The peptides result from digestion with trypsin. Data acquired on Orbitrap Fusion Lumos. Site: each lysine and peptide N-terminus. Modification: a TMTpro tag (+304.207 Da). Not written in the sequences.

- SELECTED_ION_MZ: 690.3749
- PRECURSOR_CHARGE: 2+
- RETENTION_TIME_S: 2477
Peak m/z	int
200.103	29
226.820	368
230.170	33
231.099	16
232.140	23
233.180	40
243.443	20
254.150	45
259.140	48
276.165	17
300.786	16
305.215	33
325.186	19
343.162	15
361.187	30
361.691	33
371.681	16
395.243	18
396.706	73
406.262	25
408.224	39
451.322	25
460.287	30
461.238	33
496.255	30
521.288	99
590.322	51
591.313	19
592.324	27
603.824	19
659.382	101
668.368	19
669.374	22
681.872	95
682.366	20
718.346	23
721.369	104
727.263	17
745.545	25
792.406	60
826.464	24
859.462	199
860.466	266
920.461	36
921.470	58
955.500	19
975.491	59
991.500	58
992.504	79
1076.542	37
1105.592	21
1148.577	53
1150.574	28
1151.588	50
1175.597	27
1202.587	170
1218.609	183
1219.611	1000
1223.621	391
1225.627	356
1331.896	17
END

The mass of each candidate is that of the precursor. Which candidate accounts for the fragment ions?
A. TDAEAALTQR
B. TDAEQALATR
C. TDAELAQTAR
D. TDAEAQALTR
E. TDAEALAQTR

(D)

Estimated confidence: secure
Ion assignments:
259.140 → y2-NH3
276.165 → y2
305.215 → whole tag
406.262 → b1
460.287 → y4
521.288 → b2
592.324 → b3
659.382 → y6
721.369 → b4
792.406 → b5
859.462 → y8
920.461 → b6
991.500 → b7